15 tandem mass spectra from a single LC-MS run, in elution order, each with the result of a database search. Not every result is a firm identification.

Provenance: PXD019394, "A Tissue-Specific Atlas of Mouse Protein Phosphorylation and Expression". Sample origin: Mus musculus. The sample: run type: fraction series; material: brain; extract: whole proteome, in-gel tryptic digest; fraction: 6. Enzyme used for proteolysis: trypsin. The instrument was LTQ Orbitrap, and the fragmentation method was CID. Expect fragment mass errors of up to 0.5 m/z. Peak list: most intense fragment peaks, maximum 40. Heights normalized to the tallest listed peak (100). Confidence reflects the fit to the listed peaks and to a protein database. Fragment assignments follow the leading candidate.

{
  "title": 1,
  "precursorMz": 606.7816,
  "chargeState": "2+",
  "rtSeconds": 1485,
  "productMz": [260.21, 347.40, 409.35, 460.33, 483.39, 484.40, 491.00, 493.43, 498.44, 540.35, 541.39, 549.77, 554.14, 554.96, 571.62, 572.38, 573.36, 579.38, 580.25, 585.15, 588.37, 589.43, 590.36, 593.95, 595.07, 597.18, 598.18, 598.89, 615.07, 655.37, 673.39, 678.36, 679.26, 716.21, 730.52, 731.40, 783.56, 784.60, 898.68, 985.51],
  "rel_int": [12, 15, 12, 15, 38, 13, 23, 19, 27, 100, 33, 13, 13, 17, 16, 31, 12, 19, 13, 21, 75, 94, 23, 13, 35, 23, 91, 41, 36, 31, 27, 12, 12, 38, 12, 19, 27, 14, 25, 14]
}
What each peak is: [(483.39, "y5"), (540.35, "y6 +G"), (783.56, "y8 +GE(cam)"), (985.51, "y10 +SD"), (493.43, "y10^2+"), (673.39, "b7"), (730.52, "b8 +G"), (655.37, "b7-18"), (598.18, "parent-18^2+"), (484.40, "y5 isotope"), (541.39, "y6 isotope"), (784.60, "y8 isotope")]
Ranking:
#1 GGLSDGE(cam)GPPGGR, probability 0.60
#2 GGLSD(cam)GEGPPGGR, probability 0.05
The doubt is over which residue is modified.

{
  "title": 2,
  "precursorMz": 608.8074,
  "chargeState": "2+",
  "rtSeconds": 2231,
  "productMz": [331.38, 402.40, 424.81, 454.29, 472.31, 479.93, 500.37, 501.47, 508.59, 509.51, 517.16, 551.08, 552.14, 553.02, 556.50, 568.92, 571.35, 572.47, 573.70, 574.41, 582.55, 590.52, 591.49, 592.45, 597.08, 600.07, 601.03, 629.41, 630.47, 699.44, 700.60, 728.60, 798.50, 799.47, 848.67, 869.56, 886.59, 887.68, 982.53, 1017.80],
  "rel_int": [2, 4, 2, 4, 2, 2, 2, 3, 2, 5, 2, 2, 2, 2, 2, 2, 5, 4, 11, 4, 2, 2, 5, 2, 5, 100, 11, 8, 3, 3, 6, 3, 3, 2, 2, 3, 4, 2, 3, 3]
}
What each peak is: [(331.38, "y3 +IAK"), (402.40, "y4 +A"), (571.35, "b5"), (629.41, "y6-17"), (798.50, "b7-17"), (869.56, "b8-17"), (982.53, "b9-17"), (600.07, "parent-18^2+"), (630.47, "y6-17 isotope"), (799.47, "b7-17 isotope")]
Ranking:
#1 N(deam)VVQEDEAIAK, probability 0.60
#2 NVVQ(deam)EDEAIAK, probability 0.30
The doubt is over which residue is modified.
Taxon: Mus musculus

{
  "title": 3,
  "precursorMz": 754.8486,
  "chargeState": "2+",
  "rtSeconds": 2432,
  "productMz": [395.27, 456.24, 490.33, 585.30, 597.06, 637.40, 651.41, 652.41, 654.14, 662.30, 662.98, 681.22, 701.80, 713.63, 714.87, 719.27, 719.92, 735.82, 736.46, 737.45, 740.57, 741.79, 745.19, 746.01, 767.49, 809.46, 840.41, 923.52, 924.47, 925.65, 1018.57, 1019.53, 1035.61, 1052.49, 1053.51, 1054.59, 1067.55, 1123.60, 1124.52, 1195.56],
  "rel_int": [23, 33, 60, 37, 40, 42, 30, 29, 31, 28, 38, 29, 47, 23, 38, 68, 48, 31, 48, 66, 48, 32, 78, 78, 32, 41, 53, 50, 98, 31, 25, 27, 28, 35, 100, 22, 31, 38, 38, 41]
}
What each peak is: [(490.33, "y4"), (637.40, "y5 +F"), (809.46, "y7 +GD"), (924.47, "y8 +N(deam)"), (1053.51, "y9 +E"), (1124.52, "y10 +A"), (1195.56, "y11 +A"), (662.98, "y12^2+ +E"), (456.24, "b5"), (585.30, "b6 +E"), (1019.53, "b10"), (746.01, "parent-18^2+"), (925.65, "y8 isotope"), (1054.59, "y9 isotope")]
Ranking:
#1 AIEAAEN(deam)GDFSEVR, probability 0.98
Formula: C63H97N17O26; Error: +2.4 ppm; Intensity explained: 40%; Taxon: Mus musculus

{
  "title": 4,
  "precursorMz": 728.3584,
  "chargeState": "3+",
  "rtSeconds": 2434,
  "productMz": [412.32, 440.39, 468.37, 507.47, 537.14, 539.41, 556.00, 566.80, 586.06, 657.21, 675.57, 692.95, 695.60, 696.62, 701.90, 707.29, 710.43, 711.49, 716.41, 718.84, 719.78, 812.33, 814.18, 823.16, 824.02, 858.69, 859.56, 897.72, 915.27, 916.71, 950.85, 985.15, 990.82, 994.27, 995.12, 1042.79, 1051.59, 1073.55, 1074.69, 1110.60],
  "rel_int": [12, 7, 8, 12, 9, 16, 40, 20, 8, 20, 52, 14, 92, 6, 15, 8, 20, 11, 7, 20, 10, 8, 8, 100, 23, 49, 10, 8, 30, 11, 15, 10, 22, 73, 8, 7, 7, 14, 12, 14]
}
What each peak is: [(916.71, "y10"), (507.47, "y11^2+ +P"), (1110.60, "y12 +P"), (556.00, "y12^2+"), (695.60, "y14^2+ +QE(na)"), (823.16, "y17^2+ +PAS"), (858.69, "y18^2+ +A"), (915.27, "y19^2+ +L"), (950.85, "y20^2+ +A"), (994.27, "y21^2+ +S"), (1042.79, "y22^2+ +P"), (468.37, "b5"), (539.41, "b6 +A"), (707.29, "b8 +PA"), (1073.55, "b11 +SQE(na)"), (537.14, "b11^2+"), (586.06, "b12^2+ +P"), (718.84, "b15^2+ +PPA"), (897.72, "b19^2+"), (990.82, "b21^2+ +AD"), (985.15, "y21-18^2+"), (440.39, "a5"), (1074.69, "b11 isotope")]
Ranking:
#1 VPSALAPASQEPPPAASAEADGK with a sodium ion in place of a proton (+21.982 Da) (unlocalised), probability 0.90
Taxon: Mus musculus

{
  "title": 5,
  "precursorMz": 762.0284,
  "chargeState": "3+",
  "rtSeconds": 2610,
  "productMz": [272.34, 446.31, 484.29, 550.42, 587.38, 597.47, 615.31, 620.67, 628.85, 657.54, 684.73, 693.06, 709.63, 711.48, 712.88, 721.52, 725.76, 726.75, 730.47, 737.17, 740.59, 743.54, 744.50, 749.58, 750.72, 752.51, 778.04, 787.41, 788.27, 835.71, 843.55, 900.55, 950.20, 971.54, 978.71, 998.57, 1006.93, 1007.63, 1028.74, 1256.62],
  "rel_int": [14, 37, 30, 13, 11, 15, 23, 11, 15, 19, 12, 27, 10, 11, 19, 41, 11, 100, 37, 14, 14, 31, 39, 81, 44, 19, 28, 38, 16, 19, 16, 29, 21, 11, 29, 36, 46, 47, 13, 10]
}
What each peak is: [(272.34, "y2 +PR"), (615.31, "y5 +DNN"), (787.41, "y6 +D(cam)"), (900.55, "y7 +I"), (550.42, "y9^2+ +AQ"), (1256.62, "b12"), (628.85, "b12^2+"), (693.06, "b13^2+ +Q"), (749.58, "b14^2+ +I"), (835.71, "b15^2+ +D(cam)"), (950.20, "b17^2+ +DN"), (1006.93, "b18^2+ +N"), (597.47, "y5-18"), (740.59, "b14-18^2+"), (1028.74, "y8 or y18^2+"), (788.27, "y6 isotope")]
Ranking:
#1 NLHQSNFSLSGAQID(cam)DNNPR, probability 0.20
#2 NLH(cam)QSNFSLSGAQIDDNNPR, probability 0.15
The doubt is over which residue is modified.

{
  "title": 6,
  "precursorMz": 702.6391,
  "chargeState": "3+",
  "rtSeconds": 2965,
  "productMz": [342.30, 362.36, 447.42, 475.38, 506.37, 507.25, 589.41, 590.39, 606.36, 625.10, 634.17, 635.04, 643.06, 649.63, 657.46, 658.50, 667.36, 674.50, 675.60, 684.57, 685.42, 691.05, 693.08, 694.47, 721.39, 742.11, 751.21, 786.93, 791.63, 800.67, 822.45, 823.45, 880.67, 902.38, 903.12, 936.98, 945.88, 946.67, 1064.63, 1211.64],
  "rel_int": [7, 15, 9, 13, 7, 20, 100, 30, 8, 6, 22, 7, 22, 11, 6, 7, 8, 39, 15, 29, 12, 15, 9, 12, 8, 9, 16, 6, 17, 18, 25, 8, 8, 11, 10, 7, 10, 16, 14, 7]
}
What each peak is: [(507.25, "y4"), (606.36, "y5 +V"), (721.39, "y6 +D"), (822.45, "y7 +T"), (902.38, "y15^2+"), (945.88, "y16^2+ +S"), (643.06, "b11^2+"), (751.21, "b13^2+ +TD"), (800.67, "b14^2+ +V"), (880.67, "b15^2+ +C(cam)"), (936.98, "y16-18^2+"), (625.10, "y16-18^3+"), (684.57, "b12-18^2+"), (791.63, "b14-18^2+"), (823.45, "y7 isotope")]
Ranking:
#1 TNSPAWHDEFVTDVC(cam)N(deam)GR, probability 0.90
Formula: C89H128N26O32S; Error: +2.2 ppm; Intensity explained: 35%; Taxon: Mus musculus

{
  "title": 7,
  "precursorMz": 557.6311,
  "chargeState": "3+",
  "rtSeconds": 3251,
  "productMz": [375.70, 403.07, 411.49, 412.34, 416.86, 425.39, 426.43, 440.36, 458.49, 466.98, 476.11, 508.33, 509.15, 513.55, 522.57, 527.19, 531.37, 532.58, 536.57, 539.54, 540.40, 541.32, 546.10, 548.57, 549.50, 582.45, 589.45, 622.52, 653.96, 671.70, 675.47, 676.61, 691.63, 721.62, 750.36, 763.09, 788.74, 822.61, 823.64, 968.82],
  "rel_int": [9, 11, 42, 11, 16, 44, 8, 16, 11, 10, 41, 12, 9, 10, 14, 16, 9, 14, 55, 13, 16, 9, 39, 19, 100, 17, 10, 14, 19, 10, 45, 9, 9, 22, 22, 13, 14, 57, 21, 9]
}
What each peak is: [(721.62, "y6"), (822.61, "y7 +T"), (411.49, "y7^2+"), (622.52, "b6"), (375.70, "b7^2+ +Q"), (425.39, "b8^2+ +V"), (476.11, "b9^2+ +T"), (763.09, "b14^2+"), (589.45, "y5-18"), (466.98, "b9-18^2+"), (508.33, "y4 or b5"), (582.45, "y10^2+ or b11^2+"), (750.36, "b7 or y13^2+"), (823.64, "y7 isotope")]
Ranking:
#1 N(deam)GVHVNQVTNVFITK, probability 0.80
#2 NGVHVN(deam)QVTNVFITK, probability 0.10
The doubt is over which residue is modified.
Taxon: Mus musculus

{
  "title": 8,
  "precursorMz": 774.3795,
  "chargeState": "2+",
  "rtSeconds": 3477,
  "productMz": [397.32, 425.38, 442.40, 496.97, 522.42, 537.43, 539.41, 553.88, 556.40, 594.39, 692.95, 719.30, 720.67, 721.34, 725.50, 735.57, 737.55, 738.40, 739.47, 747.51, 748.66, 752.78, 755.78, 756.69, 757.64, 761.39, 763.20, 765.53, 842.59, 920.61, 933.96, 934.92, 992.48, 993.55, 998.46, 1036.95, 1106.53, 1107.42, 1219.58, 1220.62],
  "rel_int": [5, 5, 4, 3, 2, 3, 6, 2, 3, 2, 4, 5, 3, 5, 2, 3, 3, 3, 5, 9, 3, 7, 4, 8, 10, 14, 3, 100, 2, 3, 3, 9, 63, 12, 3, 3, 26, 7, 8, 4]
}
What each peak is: [(537.43, "y4"), (992.48, "y7 +PD(cam)W"), (1106.53, "y8 +N"), (553.88, "y8^2+"), (1219.58, "y9 +I"), (442.40, "b4"), (556.40, "b5 +N"), (425.38, "b4-17"), (539.41, "b5-17"), (765.53, "parent-18^2+"), (1107.42, "y8 isotope"), (1220.62, "y9 isotope")]
Ranking:
#1 QSIINPD(cam)WNFEK, probability 0.30
#2 QSIINPDWNFE(cam)K, probability 0.05
The doubt is over which residue is modified.

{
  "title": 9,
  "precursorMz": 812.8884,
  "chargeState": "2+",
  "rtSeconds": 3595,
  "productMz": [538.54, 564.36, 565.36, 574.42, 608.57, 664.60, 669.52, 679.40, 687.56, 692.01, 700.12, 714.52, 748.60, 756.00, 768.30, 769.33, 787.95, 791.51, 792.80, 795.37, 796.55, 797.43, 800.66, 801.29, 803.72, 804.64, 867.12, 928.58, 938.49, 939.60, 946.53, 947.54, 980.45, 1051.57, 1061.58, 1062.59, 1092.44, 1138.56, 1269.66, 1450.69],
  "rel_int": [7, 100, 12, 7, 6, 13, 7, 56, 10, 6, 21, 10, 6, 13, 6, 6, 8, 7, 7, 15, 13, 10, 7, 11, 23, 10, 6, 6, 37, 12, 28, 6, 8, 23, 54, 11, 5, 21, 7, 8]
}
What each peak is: [(564.36, "y4"), (679.40, "y5 +D"), (938.49, "y7 +QM"), (1051.57, "y8 +L"), (1138.56, "y9 +S"), (700.12, "y11^2+ +EM"), (574.42, "b5"), (687.56, "b6 +L"), (946.53, "b8 +QM"), (1061.58, "b9 +D"), (1450.69, "b12 +PEY"), (669.52, "b6-18"), (928.58, "b8-18"), (803.72, "parent-18^2+"), (565.36, "y4 isotope"), (939.60, "y7 isotope"), (947.54, "b8 isotope"), (1062.59, "b9 isotope")]
Ranking:
#1 LIEMSLQMDPEYR, probability 0.99
Formula: C70H113N17O23S2; Error: -0.9 ppm; Intensity explained: 70%; Taxon: Mus musculus

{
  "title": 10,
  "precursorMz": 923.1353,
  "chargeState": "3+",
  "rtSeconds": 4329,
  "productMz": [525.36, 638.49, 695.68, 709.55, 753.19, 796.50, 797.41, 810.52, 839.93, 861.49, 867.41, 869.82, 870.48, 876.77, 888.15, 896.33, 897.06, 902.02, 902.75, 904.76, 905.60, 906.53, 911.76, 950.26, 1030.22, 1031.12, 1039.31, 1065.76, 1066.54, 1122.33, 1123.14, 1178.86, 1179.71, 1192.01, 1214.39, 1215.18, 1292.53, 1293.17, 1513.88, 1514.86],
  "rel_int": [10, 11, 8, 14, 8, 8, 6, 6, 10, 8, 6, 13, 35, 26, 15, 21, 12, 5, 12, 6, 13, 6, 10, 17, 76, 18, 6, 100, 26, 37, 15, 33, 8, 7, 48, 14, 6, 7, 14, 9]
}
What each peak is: [(695.68, "y12^2+"), (753.19, "y13^2+ +D"), (796.50, "y14^2+ +S"), (876.77, "y15^2+ +C(cam)"), (950.26, "y16^2+ +F"), (1030.22, "y17^2+ +C(cam)"), (1065.76, "y18^2+ +A"), (1122.33, "y19^2+ +L"), (1178.86, "y20^2+ +L"), (1214.39, "y21^2+ +A"), (525.36, "b6"), (638.49, "b7 +L"), (709.55, "b8 +A"), (888.15, "b16^2+"), (905.60, "y8-17"), (867.41, "y15-18^2+"), (906.53, "y8-17 isotope")]
Ranking:
#1 ALGVALLAC(cam)FC(cam)SDPE(cam)LASHPQVLNK, probability 0.15
#2 ALGVALLAC(cam)FC(cam)SDPELASH(cam)PQVLNK, probability 0.10
#3 ALGVALLAC(cam)FC(cam)SD(cam)PELASHPQVLNK, probability 0.05
The doubt is over which residue is modified.

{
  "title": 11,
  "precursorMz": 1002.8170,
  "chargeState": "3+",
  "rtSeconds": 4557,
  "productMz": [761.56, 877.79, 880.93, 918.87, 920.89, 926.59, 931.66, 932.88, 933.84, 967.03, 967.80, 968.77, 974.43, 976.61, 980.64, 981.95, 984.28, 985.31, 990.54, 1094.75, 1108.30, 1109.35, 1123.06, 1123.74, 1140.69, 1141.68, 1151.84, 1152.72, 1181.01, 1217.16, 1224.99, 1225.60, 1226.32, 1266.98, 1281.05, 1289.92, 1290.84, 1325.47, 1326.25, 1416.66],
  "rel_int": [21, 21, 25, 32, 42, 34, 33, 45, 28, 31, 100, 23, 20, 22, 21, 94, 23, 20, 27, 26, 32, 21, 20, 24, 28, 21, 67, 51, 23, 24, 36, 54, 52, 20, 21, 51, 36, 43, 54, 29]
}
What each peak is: [(761.56, "y6"), (931.66, "y8 +AV"), (1094.75, "y9 +Y"), (1225.60, "y22^2+"), (1123.74, "b21^2+"), (1181.01, "b22^2+ +D"), (1416.66, "b26^2+")]
Ranking:
#1 VEQAEFSELN(deam)LVAHADGTYAVDMQVLR, probability 0.55
#2 VEQ(deam)AEFSELNLVAHADGTYAVDMQVLR, probability 0.10
The doubt is over which residue is modified.

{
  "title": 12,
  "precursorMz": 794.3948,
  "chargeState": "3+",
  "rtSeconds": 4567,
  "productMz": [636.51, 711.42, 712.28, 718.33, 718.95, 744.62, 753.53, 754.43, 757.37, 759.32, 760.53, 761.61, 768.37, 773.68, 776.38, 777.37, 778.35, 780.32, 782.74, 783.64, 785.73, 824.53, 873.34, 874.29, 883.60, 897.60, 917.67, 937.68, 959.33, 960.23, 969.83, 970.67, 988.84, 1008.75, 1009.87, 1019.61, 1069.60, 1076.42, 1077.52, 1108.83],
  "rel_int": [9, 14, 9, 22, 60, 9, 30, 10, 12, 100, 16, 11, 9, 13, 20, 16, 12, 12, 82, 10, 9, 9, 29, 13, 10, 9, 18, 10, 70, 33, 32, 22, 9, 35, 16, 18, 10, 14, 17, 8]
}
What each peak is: [(711.42, "y6"), (824.53, "y7 +I"), (937.68, "y8 +L"), (780.32, "y14^2+"), (873.34, "y15^2+ +W"), (959.33, "y17^2+ +GD"), (1008.75, "y18^2+ +V"), (1077.52, "y19^2+ +H"), (718.95, "y19^3+"), (712.28, "y6 isotope")]
Ranking:
#1 LNHVGDWGTQ(deam)FGMLIAHLQDK, probability 0.65
#2 LNHVGDWGTQFGMLIAHLQ(deam)DK, probability 0.05
The doubt is over which residue is modified.

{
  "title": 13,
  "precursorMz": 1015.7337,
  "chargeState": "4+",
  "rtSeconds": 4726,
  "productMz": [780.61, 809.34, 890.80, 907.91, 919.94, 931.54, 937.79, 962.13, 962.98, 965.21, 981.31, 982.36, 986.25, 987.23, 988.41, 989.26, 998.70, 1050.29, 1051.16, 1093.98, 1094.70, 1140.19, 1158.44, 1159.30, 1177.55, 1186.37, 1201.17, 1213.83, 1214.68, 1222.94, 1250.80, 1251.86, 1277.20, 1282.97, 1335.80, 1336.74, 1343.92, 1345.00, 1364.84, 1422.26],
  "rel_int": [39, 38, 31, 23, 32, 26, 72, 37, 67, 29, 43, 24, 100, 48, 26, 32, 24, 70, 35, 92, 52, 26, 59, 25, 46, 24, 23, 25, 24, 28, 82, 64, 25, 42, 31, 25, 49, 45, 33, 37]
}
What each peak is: [(986.25, "y17^2+"), (1050.29, "y19^2+ +GA"), (1158.44, "y21^2+ +ES"), (1250.80, "y23^2+ +GQ"), (1343.92, "y24^2+ +W"), (919.94, "y25^3+ +A"), (1282.97, "y34^3+"), (780.61, "b13^2+")]
Ranking:
#1 VNPSQTHNNM(ox)YAWGQESGAPILTDDVSLQVFMDHLK with an M+1 precursor, probability 0.30
#2 VN(deam)PSQTHNNM(ox)YAWGQESGAPILTDDVSLQVFMDHLK, probability 0.10
#3 VNPSQTHNN(deam)M(ox)YAWGQESGAPILTDDVSLQVFMDHLK, probability 0.10
#4 VNPSQTHN(deam)NM(ox)YAWGQESGAPILTDDVSLQVFMDHLK, probability 0.10

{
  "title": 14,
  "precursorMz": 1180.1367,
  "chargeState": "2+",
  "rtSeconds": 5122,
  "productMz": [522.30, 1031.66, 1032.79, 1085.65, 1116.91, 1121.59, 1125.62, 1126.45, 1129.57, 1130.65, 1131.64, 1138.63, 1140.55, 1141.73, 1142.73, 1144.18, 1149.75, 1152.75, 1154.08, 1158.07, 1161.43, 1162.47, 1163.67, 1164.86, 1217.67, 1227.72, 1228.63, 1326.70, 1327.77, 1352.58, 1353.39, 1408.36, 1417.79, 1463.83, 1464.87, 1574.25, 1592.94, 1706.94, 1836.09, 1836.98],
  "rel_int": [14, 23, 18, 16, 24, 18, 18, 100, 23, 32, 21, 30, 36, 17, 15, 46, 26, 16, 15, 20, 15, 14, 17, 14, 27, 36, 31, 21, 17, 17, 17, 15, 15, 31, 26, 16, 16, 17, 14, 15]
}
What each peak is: [(522.30, "y4"), (1140.55, "y10"), (1227.72, "y11 +S"), (1326.70, "y12 +V"), (1463.83, "y13 +H"), (1592.94, "y14 +E"), (1031.66, "b8"), (1130.65, "b9 +V"), (1217.67, "b10 +S"), (1836.09, "b16"), (1032.79, "b8 isotope"), (1131.64, "b9 isotope"), (1141.73, "y10 isotope"), (1228.63, "y11 isotope"), (1327.77, "y12 isotope"), (1464.87, "y13 isotope"), (1836.98, "b16 isotope")]
Ranking:
#1 YLYLVLEHVSGGELFDYLVK with an M+2 precursor, probability 0.90
Formula: C114H169N23O31; Intensity explained: 43%

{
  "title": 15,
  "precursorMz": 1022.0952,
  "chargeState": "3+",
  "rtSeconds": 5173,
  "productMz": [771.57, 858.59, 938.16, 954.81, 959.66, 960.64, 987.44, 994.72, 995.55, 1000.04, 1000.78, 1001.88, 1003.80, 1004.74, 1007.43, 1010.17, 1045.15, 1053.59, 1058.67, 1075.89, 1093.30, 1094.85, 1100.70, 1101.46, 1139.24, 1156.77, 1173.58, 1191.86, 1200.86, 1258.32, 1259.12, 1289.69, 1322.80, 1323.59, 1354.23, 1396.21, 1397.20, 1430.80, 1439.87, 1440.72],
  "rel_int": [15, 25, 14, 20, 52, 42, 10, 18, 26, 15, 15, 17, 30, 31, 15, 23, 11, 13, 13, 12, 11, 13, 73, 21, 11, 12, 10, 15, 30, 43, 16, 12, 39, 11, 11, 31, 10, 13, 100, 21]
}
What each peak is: [(771.57, "y6"), (858.59, "y7 +S"), (959.66, "y8 +T"), (1058.67, "y9 +V"), (1173.58, "y10 +D"), (1100.70, "y17^2+"), (1200.86, "y19^2+ +SL"), (1258.32, "y20^2+ +D"), (1322.80, "y21^2+ +E"), (1396.21, "y22^2+ +F"), (1439.87, "y23^2+ +S"), (1430.80, "b12"), (1053.59, "b17^2+"), (1289.69, "b22-18^2+")]
Ranking:
#1 SVSFEDSLFEEC(cam)YFEDVTSSNTFFR, carrying a sodium ion in place of a proton (+21.982 Da) at an undetermined site, probability 0.90
Taxon: Mus musculus